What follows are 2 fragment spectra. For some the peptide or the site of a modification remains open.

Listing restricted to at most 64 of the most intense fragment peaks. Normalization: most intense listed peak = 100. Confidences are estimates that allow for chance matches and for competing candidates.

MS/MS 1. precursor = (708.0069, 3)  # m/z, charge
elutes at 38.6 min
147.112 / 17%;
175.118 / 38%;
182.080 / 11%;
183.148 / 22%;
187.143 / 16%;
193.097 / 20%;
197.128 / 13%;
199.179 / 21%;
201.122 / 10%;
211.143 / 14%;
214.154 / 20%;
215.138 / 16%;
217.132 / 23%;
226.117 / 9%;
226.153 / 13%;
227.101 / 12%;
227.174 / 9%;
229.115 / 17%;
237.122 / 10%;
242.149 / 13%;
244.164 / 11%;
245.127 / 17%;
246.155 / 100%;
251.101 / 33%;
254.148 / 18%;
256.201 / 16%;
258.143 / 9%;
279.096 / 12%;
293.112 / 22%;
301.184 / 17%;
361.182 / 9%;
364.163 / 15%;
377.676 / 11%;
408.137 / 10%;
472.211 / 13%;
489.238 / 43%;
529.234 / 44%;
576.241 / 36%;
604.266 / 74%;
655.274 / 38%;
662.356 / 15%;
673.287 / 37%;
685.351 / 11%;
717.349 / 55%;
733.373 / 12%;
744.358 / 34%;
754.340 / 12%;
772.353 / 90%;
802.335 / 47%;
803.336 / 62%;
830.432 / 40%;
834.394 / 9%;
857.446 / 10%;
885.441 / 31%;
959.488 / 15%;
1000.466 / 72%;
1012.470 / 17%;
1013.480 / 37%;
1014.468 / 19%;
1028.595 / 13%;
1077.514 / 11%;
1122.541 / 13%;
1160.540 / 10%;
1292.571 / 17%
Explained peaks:
y1	175.118
y2	246.155
y3	361.182
y4	489.238
y5	604.266
y6	717.349
y7	830.432
y9	1122.541
b4	529.234
b6	673.287
b7	772.353
b8	885.441
b9	1000.466
b11	1292.571
y4-NH3	472.211
b6-H2O	655.274
b7-H2O	754.340
b7-H2O++	377.676
a7	744.358
a8	857.446
int LI-CO	199.179
int ID-CO	201.122
int LI	227.174
int ID	229.115
int DY-CO	251.101
int DY	279.096
int YE	293.112
int DYE	408.137
Proposed peptide: [Carbamidomethyl]-RAEDGSVIDYELIDQDAR
Posterior probability: 70%

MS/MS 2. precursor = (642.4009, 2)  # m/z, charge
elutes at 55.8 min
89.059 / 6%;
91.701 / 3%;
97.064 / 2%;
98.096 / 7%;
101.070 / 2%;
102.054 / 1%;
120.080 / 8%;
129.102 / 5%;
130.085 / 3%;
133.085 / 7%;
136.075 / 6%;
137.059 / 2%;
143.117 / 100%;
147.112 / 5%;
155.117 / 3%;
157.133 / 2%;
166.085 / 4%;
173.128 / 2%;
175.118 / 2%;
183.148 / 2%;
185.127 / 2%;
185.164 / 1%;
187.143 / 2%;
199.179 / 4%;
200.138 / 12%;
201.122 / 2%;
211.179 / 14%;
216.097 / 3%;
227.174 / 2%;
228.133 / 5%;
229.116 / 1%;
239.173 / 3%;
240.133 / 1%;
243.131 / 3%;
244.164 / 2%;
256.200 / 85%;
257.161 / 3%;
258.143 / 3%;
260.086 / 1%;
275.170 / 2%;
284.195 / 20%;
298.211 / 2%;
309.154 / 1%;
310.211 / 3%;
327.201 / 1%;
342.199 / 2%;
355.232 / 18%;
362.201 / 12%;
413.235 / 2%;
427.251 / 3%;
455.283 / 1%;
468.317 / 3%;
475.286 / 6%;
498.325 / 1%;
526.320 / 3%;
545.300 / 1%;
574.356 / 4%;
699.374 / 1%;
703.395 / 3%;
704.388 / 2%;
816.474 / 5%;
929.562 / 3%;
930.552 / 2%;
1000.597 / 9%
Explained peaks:
y1	147.112
y2	275.170
y3	362.201
y4	475.286
y5	574.356
y6	703.395
y7	816.474
y8	929.562
y9	1000.597
b2	284.195
b3	355.232
b4	468.317
y1-H2O	129.102
y1-NH3	130.085
y2-H2O	257.161
y2-NH3	258.143
a1	143.117
a2	256.200
int IA-CO	157.133
int LS-CO	173.128
int IA	185.127
int LL-CO	199.179
int LS	201.122
int SQ	216.097
int LL	227.174
int EV	229.116
int LE	243.131
int IAL	298.211
int LEV	342.199
int ALLE	427.251
int LLEV	455.283
immonium Q	101.070
immonium E	102.054
Proposed peptide: [Carbamidomethyl]-LIALLEVLSQK
Posterior probability: 70%

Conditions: The proteins had been digested by trypsin. Fragmentation technique: HCD.